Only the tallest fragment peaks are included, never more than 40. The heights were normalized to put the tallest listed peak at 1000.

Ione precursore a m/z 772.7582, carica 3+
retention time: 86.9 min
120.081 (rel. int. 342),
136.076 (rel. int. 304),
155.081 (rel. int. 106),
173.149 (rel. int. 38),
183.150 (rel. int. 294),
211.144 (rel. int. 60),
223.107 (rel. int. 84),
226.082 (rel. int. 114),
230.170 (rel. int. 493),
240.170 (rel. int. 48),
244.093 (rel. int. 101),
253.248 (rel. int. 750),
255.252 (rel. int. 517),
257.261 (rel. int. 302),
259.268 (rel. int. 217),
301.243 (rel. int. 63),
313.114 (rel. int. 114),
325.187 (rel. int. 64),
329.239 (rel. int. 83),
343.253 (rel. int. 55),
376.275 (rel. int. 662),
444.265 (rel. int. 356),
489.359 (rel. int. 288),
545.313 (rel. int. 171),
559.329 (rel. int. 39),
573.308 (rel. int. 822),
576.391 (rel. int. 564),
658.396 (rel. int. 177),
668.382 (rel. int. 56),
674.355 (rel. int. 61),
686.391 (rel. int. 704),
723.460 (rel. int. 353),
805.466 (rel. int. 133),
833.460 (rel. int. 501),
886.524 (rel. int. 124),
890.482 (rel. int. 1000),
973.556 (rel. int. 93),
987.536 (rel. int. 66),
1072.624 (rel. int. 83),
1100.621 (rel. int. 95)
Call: [TMT6plex]-VDEIFGPINESYFSIK[TMT6plex] [high, 99%]
Monoisotopic mass: 2315.2455 Da
Precursor error: +3.1 ppm
Intensity explained: 79%
Source protein: H/ACA ribonucleoprotein complex subunit (KIW84_032985, A0A9D4XUL8)
Position in protein: 117-132
Neutral mass: 2315.253 Da
Order not fixed by the main ion series: N9-E10
Fragment matches:
376.275,y1
489.359,y2
576.391,y3
723.460,y4
886.524,y5
973.556,y6
329.239,b1
444.265,b2
573.308,b3
686.391,b4
833.460,b5
890.482,b6
987.536,b7
1100.621,b8
668.382,b4-18
301.243,a1
545.313,a3
658.396,a4
805.466,a5
1072.624,a8
155.081,int(GP)
183.150,int(PI-28)
211.144,int(PI)
226.082,int(NE-18)
244.093,int(NE)
325.187,int(PIN)
120.081,imm F
136.076,imm Y
230.170,whole tag

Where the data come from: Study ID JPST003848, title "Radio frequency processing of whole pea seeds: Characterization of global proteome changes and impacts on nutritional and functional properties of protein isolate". Species sampled: Lathyrus oleraceus subsp. oleraceus. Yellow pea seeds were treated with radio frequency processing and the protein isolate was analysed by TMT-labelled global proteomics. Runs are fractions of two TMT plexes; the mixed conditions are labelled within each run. Digest: trypsin. For these measurements the instrument was Q Exactive.